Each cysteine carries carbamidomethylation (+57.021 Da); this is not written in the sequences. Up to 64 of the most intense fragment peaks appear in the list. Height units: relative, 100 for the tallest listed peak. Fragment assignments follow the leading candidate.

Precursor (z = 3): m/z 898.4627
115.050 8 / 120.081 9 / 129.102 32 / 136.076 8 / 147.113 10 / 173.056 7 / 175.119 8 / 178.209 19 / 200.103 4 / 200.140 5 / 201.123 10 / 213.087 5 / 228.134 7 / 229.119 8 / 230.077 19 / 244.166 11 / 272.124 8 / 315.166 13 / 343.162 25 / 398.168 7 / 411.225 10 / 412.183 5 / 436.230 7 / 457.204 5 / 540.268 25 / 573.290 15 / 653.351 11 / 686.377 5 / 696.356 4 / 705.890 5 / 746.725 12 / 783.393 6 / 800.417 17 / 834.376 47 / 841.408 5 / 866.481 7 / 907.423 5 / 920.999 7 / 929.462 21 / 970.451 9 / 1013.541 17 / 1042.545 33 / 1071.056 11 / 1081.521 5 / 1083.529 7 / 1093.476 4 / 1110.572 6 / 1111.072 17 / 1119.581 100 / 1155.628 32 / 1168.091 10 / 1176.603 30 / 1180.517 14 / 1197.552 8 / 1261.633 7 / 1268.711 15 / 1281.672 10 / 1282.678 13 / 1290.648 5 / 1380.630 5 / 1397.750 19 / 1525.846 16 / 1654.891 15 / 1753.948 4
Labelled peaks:
* 175.119 = y_1
* 436.230 = y_3
* 573.290 = y_4
* 686.377 = y_5
* 800.417 = y_6
* 929.462 = y_7
* 1042.545 = y_8
* 1155.628 = y_9
* 1268.711 = y_10
* 1397.750 = y_11
* 1525.846 = y_12
* 1654.891 = y_13
* 1753.948 = y_14
* 920.999 = y_15^2
* 1013.541 = y_17^2
* 1071.056 = y_18^2
* 1119.581 = y_19^2
* 1176.603 = y_20^2
* 1290.648 = y_22^2
* 783.393 = y_6-NH3
* 1110.572 = y_19-H2O^2
* 1111.072 = y_19-NH3^2
* 1168.091 = y_20-NH3^2
* 200.140 = int. LN-CO
* 201.123 = int. DL-CO
* 213.087 = int. PN(deam)
* 228.134 = int. LN
* 229.119 = int. DL
* 343.162 = int. DLN
* 398.168 = int. NPN(deam)A
* 120.081 = immonium F
Peptide call: (ac)-ADLNPN(deam)ANSVEKEIILENLHFNR, likely, 80%; (ac)-ADLNPNAN(deam)SVEKEIILENLHFNR, unlikely, 5%
Same sequence; the site is what is uncertain.
Precursor neutral mass: 2692.366 Da

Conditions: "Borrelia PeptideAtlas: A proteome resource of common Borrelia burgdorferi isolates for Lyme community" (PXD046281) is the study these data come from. Taxon: Borreliella burgdorferi. Sample details: run type: fraction series; strain: B31-5A4; extract: total proteome, high pH reversed-phase fractionation; fraction: fraction 2.